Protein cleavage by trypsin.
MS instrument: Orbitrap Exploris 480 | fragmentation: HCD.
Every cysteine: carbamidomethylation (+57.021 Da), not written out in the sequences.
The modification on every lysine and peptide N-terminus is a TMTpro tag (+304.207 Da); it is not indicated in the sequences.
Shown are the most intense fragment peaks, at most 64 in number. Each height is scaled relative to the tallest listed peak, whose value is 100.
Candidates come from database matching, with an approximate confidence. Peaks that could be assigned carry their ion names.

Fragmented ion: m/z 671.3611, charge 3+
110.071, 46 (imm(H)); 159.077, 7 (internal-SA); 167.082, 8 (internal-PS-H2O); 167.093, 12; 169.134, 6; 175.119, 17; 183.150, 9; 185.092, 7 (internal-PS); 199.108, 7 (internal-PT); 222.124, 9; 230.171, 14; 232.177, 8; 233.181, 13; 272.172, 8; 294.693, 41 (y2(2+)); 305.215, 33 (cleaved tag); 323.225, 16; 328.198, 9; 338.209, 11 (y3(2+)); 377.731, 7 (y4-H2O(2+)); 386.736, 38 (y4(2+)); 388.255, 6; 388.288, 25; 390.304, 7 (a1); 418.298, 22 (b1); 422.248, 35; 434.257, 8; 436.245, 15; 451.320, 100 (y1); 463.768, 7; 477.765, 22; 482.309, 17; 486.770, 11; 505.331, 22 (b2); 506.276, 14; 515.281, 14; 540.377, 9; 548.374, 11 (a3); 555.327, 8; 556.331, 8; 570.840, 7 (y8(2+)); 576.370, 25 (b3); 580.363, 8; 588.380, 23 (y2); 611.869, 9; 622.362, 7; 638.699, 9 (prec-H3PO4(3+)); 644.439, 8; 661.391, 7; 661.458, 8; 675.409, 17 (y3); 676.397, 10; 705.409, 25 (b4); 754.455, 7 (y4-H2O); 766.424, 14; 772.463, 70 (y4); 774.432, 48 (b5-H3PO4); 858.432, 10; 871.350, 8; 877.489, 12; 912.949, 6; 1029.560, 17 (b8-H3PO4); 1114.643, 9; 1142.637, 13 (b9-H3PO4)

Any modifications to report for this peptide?
Yes. Reportable: phosphorylation on S5.

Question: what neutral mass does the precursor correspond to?
Subtract 1.00728 from the m/z and multiply the result by 3: 2011.061 Da.

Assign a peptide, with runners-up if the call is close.
ISAES[Phospho]PTGLPSHK [confident]

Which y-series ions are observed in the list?
y1, y2, y3, y4 and y8.

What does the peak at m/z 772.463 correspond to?
At m/z 772.463 the ion is y4, which denotes the last 4 residues (PSHK), charge 1+.

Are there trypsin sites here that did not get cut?
None were missed.